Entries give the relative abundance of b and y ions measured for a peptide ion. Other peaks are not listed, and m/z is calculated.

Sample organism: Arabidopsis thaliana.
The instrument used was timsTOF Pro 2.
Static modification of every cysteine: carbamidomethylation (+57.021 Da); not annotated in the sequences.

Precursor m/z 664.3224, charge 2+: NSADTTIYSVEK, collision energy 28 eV
388.146 93 b4
462.256 92 y4
625.319 48 y5
839.451 72 y7
940.499 57 y8
953.421 81 b9
1055.526 100 y9
1126.563 81 y10
1213.595 72 y11

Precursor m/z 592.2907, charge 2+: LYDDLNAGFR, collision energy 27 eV
277.155 58 b2
379.209 47 y3
450.246 100 y4
564.289 50 y5
677.373 69 y6
792.400 46 y7
907.427 78 y8
1070.490 45 y9

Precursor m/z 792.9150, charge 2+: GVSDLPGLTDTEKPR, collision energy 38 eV
359.156 72 b4
400.267 100 y3
472.240 77 b5
529.309 69 y4
569.293 46 b6
626.314 60 b7
630.357 35 y5
739.398 61 b8
846.432 50 y7
955.473 50 b10
959.516 40 y8
1016.537 47 y9
1113.590 84 y10
1428.733 43 y13

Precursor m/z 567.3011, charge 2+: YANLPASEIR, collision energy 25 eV
235.108 75 b2
349.151 66 b3
462.235 51 b4
559.287 66 b5
672.367 100 y6
717.357 62 b7
785.452 42 y7
899.495 49 y8
970.532 35 y9

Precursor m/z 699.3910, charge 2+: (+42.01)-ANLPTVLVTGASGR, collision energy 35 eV
341.182 38 b3
447.231 81 y5
548.279 62 y6
647.347 78 y7
760.431 57 y8
859.500 57 y9
960.547 43 y10
1057.600 100 y11

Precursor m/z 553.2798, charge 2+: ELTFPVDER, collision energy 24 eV
243.134 46 b2
304.162 87 y2
419.188 32 y3
518.257 21 y4
615.310 100 y5
762.378 53 y6
863.426 51 y7
976.510 15 y8

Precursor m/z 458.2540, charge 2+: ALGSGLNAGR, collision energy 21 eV
417.220 47 y4
530.305 41 y5
587.326 44 y6
674.358 40 y7
731.379 100 y8

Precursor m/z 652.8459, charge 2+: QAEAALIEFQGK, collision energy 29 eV
332.193 34 y3
400.183 55 b4
479.261 67 y4
584.304 38 b6
608.304 100 y5
721.388 76 y6
834.472 46 y7
905.509 49 y8
976.546 36 y9
1105.589 67 y10